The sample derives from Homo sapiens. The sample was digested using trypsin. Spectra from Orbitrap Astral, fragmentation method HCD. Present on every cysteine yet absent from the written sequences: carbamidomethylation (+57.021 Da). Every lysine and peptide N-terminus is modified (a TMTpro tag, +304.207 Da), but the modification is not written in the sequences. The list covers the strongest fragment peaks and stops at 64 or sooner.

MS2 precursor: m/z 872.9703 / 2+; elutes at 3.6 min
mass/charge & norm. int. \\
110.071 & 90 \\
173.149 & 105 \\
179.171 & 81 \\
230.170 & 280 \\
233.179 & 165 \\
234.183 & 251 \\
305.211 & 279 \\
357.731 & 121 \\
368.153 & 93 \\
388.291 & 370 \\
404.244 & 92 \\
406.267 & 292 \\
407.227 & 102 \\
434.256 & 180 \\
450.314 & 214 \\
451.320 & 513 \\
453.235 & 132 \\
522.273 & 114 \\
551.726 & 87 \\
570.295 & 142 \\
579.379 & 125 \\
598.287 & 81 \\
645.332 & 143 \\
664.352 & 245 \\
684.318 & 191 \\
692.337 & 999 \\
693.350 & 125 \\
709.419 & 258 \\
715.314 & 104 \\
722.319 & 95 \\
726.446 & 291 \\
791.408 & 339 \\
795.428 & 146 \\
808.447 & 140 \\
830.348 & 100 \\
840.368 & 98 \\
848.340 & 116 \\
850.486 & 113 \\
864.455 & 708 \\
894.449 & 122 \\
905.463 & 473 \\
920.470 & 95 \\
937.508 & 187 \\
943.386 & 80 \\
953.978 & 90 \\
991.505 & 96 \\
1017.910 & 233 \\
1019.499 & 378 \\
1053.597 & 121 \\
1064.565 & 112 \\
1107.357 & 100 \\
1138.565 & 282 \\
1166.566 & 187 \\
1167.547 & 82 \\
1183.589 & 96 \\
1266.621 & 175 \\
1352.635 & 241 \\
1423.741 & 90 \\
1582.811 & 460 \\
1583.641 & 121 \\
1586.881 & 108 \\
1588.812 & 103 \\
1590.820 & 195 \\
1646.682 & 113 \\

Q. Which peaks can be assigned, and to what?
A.
* 305.211 = cleaved tag
* 406.267 = a1
* 434.256 = b1
* 451.320 = y1
* 579.379 = y2
* 664.352 = a3
* 692.337 = b3
* 709.419 = y3-NH3
* 726.446 = y3
* 791.408 = b4
* 864.455 = precursor-NH3++
* 905.463 = b5
* 937.508 = y5-NH3
* 991.505 = a6
* 1019.499 = b6
* 1053.597 = y6
* 1138.565 = a7
* 1166.566 = b7

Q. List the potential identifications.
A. EEEVNNFQK, high

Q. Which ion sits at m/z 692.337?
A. m/z 692.337: b3, the first 3 residues (EEE), charge 1+.

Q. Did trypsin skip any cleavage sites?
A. Zero missed sites.

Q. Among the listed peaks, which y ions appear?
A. y1, y2, y3 and y6.

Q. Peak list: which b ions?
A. b1, b3, b4, b5, b6 and b7.